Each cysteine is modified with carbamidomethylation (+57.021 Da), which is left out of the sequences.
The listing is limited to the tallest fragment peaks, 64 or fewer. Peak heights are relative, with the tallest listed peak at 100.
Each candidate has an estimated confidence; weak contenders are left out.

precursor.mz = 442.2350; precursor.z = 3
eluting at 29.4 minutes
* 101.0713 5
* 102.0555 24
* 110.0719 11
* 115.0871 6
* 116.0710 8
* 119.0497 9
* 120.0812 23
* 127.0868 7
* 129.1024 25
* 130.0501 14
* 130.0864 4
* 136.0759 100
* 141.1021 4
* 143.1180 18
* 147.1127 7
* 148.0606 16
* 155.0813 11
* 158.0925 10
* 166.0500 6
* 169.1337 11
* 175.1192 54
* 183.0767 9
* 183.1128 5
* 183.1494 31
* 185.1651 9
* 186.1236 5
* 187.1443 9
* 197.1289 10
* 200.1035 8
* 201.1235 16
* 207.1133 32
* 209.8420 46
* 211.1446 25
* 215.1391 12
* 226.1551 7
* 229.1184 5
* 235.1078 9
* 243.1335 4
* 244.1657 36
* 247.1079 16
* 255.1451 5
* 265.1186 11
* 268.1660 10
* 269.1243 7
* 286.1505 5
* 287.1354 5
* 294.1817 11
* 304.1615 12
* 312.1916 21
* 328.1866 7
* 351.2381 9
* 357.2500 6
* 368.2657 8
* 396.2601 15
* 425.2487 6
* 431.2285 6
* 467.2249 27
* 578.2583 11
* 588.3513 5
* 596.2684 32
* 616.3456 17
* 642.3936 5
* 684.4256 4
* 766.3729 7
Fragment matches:
y(1) 175.1192
y(2) 304.1615
y(3) 467.2249
y(4) 596.2684
y(6) 766.3729
b(2) 186.1236
b(4) 396.2601
b(6) 616.3456
y(1)-NH3 158.0925
y(2)-H2O 286.1505
y(2)-NH3 287.1354
y(4)-H2O 578.2583
a(4) 368.2657
a(6) 588.3513
GPI internal 268.1660
GPIY internal 431.2285
imm E 102.0555
imm Y 136.0759
Call: KGPIYGIEYER 99%
Calculated mass: 1323.6823 Da | Precursor mass error: +0.7 ppm | Bond coverage: 8 of 10 | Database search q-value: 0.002 | Neutral mass: 1323.683 Da | Stretches of unproven order: K1-G2, P3-I4

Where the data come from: Organism(s): Macrostomum lignano. Conditions of this sample: strain: DV1. Enzyme: trypsin. The fragmentation method was HCD, and the measurements were made on Q Exactive.